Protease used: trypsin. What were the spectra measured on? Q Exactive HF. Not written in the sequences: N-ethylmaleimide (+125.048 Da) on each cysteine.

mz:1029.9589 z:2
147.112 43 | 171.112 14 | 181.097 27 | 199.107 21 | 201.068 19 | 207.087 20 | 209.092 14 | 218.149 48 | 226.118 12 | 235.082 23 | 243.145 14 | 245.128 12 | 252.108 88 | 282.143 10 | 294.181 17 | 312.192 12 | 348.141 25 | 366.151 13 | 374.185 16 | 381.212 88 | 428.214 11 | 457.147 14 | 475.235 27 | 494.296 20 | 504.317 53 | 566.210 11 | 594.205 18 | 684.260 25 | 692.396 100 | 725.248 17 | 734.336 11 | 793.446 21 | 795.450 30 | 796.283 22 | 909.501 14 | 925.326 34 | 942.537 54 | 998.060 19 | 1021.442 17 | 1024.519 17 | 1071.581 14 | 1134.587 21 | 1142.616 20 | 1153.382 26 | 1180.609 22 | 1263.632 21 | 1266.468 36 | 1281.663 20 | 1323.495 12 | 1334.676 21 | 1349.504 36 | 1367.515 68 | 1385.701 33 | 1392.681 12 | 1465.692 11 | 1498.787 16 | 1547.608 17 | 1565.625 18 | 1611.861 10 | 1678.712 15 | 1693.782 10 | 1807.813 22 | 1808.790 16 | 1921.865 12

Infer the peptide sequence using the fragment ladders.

The 2+ precursor ion, m/z 1029.9589, has neutral mass 2057.903 Da.

Reading from the C-terminal end, the y series starts at water plus a proton (19.018):
y1 147.112: +128.094 = K
y2 218.149: +71.037 = A
y3 381.212: +163.063 = Y
y4 494.296: +113.084 = L/I
y6 692.396: +198.100 = perhaps P + T (order unknown)
y7 793.446: +101.050 = T
y9 1134.587: +341.141 = perhaps C(+125.05) + L/I (order unknown)
y10 1263.632: +129.045 = E
y11 1334.676: +71.044 = A
y(n) 1807.813: +473.137 = a gap, not read here
y(n) 1921.865: +114.052 = N
The whole peptide (MH+) lies 137.05 above the last y ion, matching H

Starting from a proton (1.007), the b series reads from the N-terminus:
b2 252.108: +251.101 = perhaps H + N (order unknown)
b3 366.151: +114.043 = N
b4 594.205: +228.054 = C(+125.05)
b5 725.248: +131.043 = M
b6 796.283: +71.035 = A
b7 925.326: +129.043 = E
b8 1153.382: +228.056 = C(+125.05)
b9 1266.468: +113.086 = L/I
b10 1367.515: +101.047 = T
b12 1565.625: +198.110 = perhaps P + T (order unknown)
b13 1678.712: +113.087 = L/I
Step from the last b ion to MH+ less water: 362.19 = a gap, not read here

Putting the steps together: HNNCMAECLT<gap 198.110>LYAK. This is not a full sequence. I and L are not distinguished.

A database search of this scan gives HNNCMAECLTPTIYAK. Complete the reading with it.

The gap of 198.110 is PT, calculated 198.100.
Its calculated mass is 2057.901 Da, and the precursor gives 2057.903.

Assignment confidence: 0.99
Identified fragments: y1 (147.112); int. TP-CO (171.112); int. TP-H2O (181.097); int. TP (199.107); y2 (218.149); b2-NH3 (235.082); b2 (252.108); int. LTP-H2O (294.181); int. LTP (312.192); b3-H2O (348.141); b3 (366.151); y3 (381.212); int. NNC (457.147); y4 (494.296); a4 (566.210); b4 (594.205); b10++ (684.260); y6 (692.396); b5 (725.248); y7 (793.446); b6 (796.283); b7 (925.326); p-NH3++ (1021.442); y9 (1134.587); b8 (1153.382); y10 (1263.632); b9 (1266.468); y11 (1334.676); b10-H2O (1349.504); b10 (1367.515); y12 (1465.692); b12-H2O (1547.608); b12 (1565.625); b13 (1678.712); y14 (1807.813); y15 (1921.865)
Probably mixed in: NKMTPSGYTLDQCIQTGVDNPGHPFIK, 3+, precursor 1029.49. Ions: b2 (243.145); b3 (374.185); b4 (475.235); y4 (504.317); y7 (795.450); y9 (1024.519); y11 (1180.609); y12 (1281.663)